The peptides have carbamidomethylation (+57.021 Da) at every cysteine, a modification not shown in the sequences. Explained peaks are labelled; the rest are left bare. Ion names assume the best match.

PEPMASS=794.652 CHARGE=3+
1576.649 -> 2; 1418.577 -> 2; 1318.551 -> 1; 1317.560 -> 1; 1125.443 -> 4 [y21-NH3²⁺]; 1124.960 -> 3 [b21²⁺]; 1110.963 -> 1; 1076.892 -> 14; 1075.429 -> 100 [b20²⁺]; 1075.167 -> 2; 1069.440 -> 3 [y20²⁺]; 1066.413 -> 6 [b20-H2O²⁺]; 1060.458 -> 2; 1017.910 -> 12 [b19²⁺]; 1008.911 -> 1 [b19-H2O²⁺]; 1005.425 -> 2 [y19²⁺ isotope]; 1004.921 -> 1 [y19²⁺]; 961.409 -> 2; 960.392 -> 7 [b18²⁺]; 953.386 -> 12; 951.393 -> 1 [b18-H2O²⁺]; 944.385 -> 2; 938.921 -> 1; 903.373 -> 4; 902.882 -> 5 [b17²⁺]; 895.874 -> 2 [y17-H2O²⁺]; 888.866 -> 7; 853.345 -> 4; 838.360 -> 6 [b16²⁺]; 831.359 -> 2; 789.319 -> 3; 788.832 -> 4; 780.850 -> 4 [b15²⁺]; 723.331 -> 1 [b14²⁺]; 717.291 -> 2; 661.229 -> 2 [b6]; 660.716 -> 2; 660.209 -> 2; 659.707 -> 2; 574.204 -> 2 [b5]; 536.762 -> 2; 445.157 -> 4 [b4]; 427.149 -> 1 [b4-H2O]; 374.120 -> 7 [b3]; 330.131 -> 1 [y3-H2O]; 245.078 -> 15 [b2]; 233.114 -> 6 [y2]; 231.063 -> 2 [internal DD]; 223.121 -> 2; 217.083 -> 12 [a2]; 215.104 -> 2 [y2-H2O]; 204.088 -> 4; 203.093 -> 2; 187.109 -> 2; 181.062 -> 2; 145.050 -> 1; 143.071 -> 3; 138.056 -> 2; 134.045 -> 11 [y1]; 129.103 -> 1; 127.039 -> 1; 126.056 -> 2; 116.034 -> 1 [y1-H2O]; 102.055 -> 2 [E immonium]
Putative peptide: DEEAESATGKRAAEDDEDDDVD, 0.99
Modified residues: none
Backbone bonds with an ion: 13 of 21
Source protein: Prothymosin alpha (PTMA, P06454)
Species: Homo sapiens
Measured neutral mass: 2380.934 Da

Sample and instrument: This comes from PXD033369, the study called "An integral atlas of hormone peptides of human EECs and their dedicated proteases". The analysed material came from Homo sapiens. Human ileum-derived organoids with doxycycline-inducible NEUROG3 were differentiated into enteroendocrine cells to study prohormone processing. CRISPR-Cas9 knockouts of hormone-processing proteases (PCSK1, PCSK2, PCSK1/PCSK2, CPE, CPB1 and others) were compared with parental and wild-type sibling clones by peptidomics of intracellular lysates and stimulated secretomes, in technical triplicates. Sample conditions: genotype: wild type. These peptides were analyzed without prior protease digestion. Measurements were performed with Orbitrap Exploris 480 as the instrument.